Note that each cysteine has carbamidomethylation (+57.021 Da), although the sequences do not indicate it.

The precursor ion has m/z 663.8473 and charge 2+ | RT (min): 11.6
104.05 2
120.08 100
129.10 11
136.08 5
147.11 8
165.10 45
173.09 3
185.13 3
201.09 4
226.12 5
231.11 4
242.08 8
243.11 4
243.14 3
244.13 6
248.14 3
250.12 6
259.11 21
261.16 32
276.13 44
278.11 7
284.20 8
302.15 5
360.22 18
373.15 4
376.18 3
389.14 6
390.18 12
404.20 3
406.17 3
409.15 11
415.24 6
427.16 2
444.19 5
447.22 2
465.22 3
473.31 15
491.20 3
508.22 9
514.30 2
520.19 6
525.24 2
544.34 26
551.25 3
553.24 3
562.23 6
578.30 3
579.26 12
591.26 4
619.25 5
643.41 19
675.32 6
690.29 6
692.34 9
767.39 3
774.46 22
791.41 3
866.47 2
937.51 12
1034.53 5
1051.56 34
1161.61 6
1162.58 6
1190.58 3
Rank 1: FQNYMVALVNK (99%)
Modifications: none
Molecular formula: C61H95N15O16S
Monoisotopic mass: 1325.6802 Da
Matched intensity: 72%
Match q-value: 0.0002
Precursor neutral mass: 1325.680 Da
Assigned peaks:
imm F	120.08
b2	276.13
y9	1051.56
y2	261.16
y5	544.34
y7	774.46
b2-NH3	259.11
y6	643.41
y3	360.22
y4	473.31
b3	390.18
y8	937.51
int. NYM	409.15
y1-H2O	129.10
int. NYMV	508.22
y1	147.11
int. VAL	284.20
int. NY	278.11
int. NY-CO	250.12
int. MVAL	415.24
y2-NH3	244.13
int. MVA	302.15
imm Y	136.08
y9-NH3	1034.53
b3-NH3	373.15
int. QN	243.11
y2-H2O	243.14
a2	248.14
int. QNY	406.17
b4	553.24
int. AL	185.13
int. YMVA	465.22
a4	525.24
imm M	104.05

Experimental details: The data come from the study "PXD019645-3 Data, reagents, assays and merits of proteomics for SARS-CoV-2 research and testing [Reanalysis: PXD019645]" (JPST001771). Sample details: material: cells. Digestion: trypsin. Mass spectrometer: Orbitrap Fusion Lumos.